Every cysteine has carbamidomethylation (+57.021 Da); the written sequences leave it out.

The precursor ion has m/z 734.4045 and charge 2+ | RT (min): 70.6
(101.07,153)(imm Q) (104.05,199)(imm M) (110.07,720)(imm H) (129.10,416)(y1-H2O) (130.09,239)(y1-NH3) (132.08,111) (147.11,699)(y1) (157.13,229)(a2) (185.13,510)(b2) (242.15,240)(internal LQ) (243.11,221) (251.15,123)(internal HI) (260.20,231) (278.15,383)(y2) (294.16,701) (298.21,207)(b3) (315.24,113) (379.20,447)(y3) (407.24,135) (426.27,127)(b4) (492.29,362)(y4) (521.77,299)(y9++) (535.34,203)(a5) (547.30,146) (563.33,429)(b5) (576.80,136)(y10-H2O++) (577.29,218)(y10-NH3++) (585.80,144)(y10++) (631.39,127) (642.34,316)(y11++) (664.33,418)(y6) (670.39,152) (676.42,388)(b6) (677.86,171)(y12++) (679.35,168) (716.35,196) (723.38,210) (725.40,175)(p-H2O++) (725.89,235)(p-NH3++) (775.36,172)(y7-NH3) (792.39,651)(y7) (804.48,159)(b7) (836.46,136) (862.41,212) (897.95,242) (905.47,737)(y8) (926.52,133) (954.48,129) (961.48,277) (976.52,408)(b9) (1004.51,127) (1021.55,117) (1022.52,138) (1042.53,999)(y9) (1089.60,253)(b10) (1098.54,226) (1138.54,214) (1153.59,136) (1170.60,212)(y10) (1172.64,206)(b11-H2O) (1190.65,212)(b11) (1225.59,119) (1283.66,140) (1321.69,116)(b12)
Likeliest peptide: LALQHIQGDITMK
How sure: confident, 99%
Alternatives: none in contention
Elemental formula: C64H110N18O19S; Calculated monoisotopic mass: 1466.7915 Da; Error: +2.0 ppm; Precursor neutral mass: 1466.794 Da; Order taken from the database: G8-D9
Probable co-eluting peptide: VGHISANPVEVHVEADASELK/3 at m/z 734.37, with y2 260.20, b3 294.16, b4 407.24, y5 547.30, y8 862.41, y9 961.48, y10 1098.54

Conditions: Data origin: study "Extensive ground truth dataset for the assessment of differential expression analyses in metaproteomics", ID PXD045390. enzyme=trypsin. Fragmentation: HCD; instrument: Orbitrap Exploris 480.